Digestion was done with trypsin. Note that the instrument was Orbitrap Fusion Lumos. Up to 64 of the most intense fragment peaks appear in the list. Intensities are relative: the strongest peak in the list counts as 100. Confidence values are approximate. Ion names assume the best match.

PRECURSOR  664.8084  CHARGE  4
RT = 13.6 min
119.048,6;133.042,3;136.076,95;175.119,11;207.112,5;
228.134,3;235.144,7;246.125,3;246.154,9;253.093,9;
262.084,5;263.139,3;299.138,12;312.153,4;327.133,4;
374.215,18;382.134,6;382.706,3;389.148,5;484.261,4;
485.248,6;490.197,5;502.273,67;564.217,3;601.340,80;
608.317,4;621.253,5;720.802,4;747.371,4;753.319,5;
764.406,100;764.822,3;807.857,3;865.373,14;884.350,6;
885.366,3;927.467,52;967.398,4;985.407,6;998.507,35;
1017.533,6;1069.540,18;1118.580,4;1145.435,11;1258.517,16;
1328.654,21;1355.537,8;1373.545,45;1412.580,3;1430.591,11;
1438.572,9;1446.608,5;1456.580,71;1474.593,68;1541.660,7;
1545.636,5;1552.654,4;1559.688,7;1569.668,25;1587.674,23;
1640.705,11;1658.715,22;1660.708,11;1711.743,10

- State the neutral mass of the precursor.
  Using (m/z − 1.00728) × 4, the mass is 2655.204 Da.

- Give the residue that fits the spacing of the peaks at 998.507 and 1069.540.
  The step is 71.033; alanine (A) has residue mass 71.037 and matches it.

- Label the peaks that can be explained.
  175.119 = y1 +R, 246.154 = y2 +A, 374.215 = y3 +Q, 502.273 = y4 +Q, 601.340 = y5 +V, 764.406 = y6 +Y, 382.706 = y6++, 927.467 = y7 +Y, 998.507 = y8 +A, 1069.540 = y9 +A, 253.093 = b2 +DH, 382.134 = b3 +E, 753.319 = b6 +KDQ, 884.350 = b7 +M, 985.407 = b8 +T, 1145.435 = b9 +C(cam), 1258.517 = b10 +L, 1373.545 = b11 +D, 1474.593 = b12 +T, 1587.674 = b13 +L, 1658.715 = b14 +A, 865.373 = b15++ +A, 484.261 = y4-H2O, 485.248 = y4-NH3, 747.371 = y6-NH3, 967.398 = b8-H2O, 564.217 = b9-H2O++, 621.253 = b10-NH3++, 1355.537 = b11-H2O, 1456.580 = b12-H2O, 1569.668 = b13-H2O, 1640.705 = b14-H2O, 1711.743 = b15-H2O, 1559.688 = a13, 228.134 = internal-VQ, 235.144 = internal-YV-CO, 262.084 = internal-TC(cam), 263.139 = internal-YV, 299.138 = internal-YY-CO, 327.133 = internal-YY, 389.148 = internal-C(cam)LD, 490.197 = internal-TC(cam)LD, 133.042 = Imm-C(cam), 136.076 = Imm-Y

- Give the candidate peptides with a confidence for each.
  DHEKDQMTC(cam)LDTLAAYYVQQAR
Conf.: firm, 99%
Other possibilities: none

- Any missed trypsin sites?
  No cut occurred after K4, so the count is 1.

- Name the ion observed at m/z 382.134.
  The peak at m/z 382.134 belongs to b3, i.e. the first 3 residues (DHE), charge 1+.